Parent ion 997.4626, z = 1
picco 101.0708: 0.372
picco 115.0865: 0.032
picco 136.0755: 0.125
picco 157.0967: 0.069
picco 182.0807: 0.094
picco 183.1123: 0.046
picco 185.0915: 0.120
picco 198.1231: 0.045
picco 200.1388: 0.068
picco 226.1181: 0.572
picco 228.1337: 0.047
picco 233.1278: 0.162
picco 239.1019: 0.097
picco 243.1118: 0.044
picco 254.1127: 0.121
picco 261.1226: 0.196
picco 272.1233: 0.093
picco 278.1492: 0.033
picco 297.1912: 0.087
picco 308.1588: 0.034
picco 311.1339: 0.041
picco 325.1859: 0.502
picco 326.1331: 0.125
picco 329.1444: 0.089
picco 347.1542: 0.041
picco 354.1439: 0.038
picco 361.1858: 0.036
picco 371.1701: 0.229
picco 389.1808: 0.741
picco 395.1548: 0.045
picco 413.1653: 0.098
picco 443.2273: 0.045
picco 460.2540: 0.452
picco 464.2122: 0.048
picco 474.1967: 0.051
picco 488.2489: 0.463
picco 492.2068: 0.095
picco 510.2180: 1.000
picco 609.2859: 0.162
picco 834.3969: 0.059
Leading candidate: YPQVPSSGY
Confidence: 99%
Modifications: none | Monoisotopic mass: 996.4553 Da | Mass error: +0.1 ppm | Matched intensity: 89% | Backbone bonds with an ion: 8 of 8 | Protein: Annexin A7 (ANXA7, P20073) | Order taken from the database: none
Peak labels: {"101.0708": "Imm-Q", "136.0755": "Imm-Y", "157.0967": "int(PS-CO)", "182.0807": "y1", "185.0915": "int(PS)", "198.1231": "int(PQ-CO)", "200.1388": "int(QV-CO)", "226.1181": "int(PQ)", "228.1337": "int(QV)", "233.1278": "a2", "239.1019": "y2", "254.1127": "int(PSS-H2O)", "261.1226": "b2", "272.1233": "int(PSS)", "325.1859": "int(PQV)", "326.1331": "y3", "329.1444": "int(PSSG)", "361.1858": "a3", "389.1808": "b3", "395.1548": "y4-H2O", "413.1653": "y4", "460.2540": "a4", "488.2489": "b4", "492.2068": "y5-H2O", "510.2180": "y5", "609.2859": "y6", "834.3969": "y8"}

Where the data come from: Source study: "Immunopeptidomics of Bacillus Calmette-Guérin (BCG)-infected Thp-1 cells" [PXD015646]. Recorded for this sample: organism: Homo sapiens infected with Mycobacterium bovis BCG; strain: THP-1; material: macrophage-like cells (PMA-differentiated); treatment: infection with BCG-GFP; extract: HLA class I-bound peptides (W6/32 immunoprecipitation); fraction: pooled even HPLC fractions. Sample preparation did not include digestion with a protease. Spectrometer: Orbitrap Fusion Lumos.